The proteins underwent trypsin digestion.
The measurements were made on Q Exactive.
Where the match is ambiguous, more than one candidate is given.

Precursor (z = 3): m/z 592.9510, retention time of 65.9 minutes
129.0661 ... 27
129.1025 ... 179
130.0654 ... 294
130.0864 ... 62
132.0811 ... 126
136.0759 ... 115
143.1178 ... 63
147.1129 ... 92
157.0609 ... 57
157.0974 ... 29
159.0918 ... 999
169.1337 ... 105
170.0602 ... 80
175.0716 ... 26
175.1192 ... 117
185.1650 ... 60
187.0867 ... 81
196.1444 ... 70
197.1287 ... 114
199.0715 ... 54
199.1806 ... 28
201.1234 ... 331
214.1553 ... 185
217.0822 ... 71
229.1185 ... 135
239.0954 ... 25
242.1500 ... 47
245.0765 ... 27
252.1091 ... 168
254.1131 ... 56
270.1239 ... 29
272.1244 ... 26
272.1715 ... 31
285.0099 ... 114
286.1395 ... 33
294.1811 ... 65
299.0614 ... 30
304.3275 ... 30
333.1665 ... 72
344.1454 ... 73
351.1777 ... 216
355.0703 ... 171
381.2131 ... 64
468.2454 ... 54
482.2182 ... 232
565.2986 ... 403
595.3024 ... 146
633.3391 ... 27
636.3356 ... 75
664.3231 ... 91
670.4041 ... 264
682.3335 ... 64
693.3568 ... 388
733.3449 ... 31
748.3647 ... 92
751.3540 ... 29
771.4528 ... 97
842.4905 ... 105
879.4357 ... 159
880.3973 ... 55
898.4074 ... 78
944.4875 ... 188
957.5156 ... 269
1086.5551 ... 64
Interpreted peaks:
ion	m/z
GA internal	129.0661
y1-18	129.1025
y1-17	130.0864
y1	147.1129
SS-18 internal	157.0609
immonium W	159.0918
SS internal	175.0716
SE-18 internal	199.0715
IS internal	201.1234
SE internal	217.0822
b2	252.1091
PSS-18 internal	254.1131
PSS internal	272.1244
y2	294.1811
b3-18	333.1665
b3	351.1777
y3	381.2131
y4	468.2454
b4	482.2182
y5	565.2986
b5	595.3024
y6	636.3356
b6-18	664.3231
b6	682.3335
y7	693.3568
b7-18	751.3540
y8	879.4357
b8-18	880.3973
b8	898.4074
Top candidate: HNVMISSEWGAPSSFK (confidence 99%)
Share of listed intensity explained: 56%
Backbone bonds with an ion: 13 of 15
Observed mass: 1775.831 Da